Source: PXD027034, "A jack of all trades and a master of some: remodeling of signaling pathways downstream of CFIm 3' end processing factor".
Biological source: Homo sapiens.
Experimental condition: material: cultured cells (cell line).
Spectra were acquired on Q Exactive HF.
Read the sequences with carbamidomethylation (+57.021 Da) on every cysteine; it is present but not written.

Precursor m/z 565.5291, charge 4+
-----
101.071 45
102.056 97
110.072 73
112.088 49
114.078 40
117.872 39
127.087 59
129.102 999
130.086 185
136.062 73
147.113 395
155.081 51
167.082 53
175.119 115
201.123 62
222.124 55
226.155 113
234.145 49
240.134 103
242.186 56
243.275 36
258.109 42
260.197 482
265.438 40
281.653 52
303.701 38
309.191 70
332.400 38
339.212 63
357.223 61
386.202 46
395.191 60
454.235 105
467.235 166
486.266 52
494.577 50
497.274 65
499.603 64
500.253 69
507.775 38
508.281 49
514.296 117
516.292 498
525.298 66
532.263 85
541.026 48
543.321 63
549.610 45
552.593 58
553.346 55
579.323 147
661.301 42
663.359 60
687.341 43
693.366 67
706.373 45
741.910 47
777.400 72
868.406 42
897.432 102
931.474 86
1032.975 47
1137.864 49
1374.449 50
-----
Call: no reliable match